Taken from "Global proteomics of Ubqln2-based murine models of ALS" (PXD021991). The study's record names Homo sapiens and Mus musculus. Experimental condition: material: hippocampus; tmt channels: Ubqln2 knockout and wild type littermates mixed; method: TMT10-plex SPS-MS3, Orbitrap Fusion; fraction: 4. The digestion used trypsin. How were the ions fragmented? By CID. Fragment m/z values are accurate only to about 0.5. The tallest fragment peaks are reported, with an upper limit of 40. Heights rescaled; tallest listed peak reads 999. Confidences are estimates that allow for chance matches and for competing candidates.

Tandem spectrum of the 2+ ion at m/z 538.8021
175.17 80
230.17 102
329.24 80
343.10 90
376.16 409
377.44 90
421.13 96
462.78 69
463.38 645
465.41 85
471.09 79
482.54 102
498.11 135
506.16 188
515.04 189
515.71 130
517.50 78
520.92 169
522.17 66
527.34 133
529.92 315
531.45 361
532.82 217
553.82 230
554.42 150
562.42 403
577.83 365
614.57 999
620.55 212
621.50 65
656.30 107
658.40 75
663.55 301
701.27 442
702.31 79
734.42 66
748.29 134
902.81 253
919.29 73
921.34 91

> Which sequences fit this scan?
* [+42.0106]-AGSAWVSK[+229.1629] 0.95

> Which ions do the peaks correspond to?
230.17: a3 | 329.24: b4 | 376.16: y1 | 463.38: y2 | 482.54: y7^2+ | 515.04: b5 | 529.92: prec-H2O^2+ | 562.42: y3 | 701.27: b7 | 702.31: b7 iso1 | 748.29: y4

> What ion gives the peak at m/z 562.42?
It is y3 at m/z 562.42: the last 3 residues (VSK), charge 1+.

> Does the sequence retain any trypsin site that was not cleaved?
No.

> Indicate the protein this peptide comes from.
Isocitrate dehydrogenase [NAD] subunit alpha, mitochondrial (Idh3a, Q9D6R2, Mus musculus), residues 2 to 9.